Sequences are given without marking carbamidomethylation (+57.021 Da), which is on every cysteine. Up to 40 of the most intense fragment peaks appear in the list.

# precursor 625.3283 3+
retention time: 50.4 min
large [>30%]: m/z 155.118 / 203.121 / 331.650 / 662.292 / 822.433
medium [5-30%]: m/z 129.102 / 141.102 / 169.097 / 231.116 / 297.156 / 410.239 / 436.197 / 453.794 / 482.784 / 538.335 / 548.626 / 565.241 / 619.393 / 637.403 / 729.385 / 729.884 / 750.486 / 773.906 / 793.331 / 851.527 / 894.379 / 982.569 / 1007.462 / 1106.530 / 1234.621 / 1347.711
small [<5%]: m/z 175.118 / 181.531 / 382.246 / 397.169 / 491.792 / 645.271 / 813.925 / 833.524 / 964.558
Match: VMPAQLKVLTMPETCR
Chance of being right: 0.99
Modifications: only the fixed ones | Elemental formula: C80H140N22O23S3 | Calculated mass: 1872.9624 Da | Explained intensity: 83% | Cleavages seen: 12 of 15 | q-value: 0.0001 | Source protein: 26S proteasome non-ATPase regulatory subunit 1 (PSMD1, Q99460) | Protein positions: 884-899 | Measured neutral mass: 1872.963 Da | Order not shown by the fragments: V1-M2, A4-Q5, T14-C15
Annotation:
y5 662.29
a2 203.12
y14(2+) 822.43
y5(2+) 331.65
y8 1007.46
y9 1106.53
y7 894.38
int(PAQ) 297.16
y6 793.33
int(PAQL) 410.24
y10 1234.62
b2 231.12
int(PAQLKV) 637.40
y3 436.20
y4 565.24
int(PAQLK) 538.34
y13(2+) 773.91
y14(3+) 548.63
y12-H2O(2+) iso1 729.88
y11 1347.71
int(PA) 169.10
int(PA-CO) 141.10
y12-H2O(2+) 729.39
y14-NH3(2+) 813.93
y6(2+) 397.17
y1 175.12
y5-NH3 645.27

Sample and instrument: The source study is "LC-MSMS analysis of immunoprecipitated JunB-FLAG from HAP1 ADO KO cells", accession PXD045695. Sample species: Homo sapiens. Conditions of this sample: strain: HAP1; material: cells; genotype: ADO knockout, transfected with JUNB-FLAG plasmid; health: chronic myelogenous leukemia derived cell line; treatment: non-targeting control siRNA; dose: 25 nM siRNA; medium: IMDM; extract: JUNB-FLAG immunoprecipitation (Flag-Trap), Arg-C digest. Peptides were fragmented with HCD and the spectra were recorded on Orbitrap Eclipse.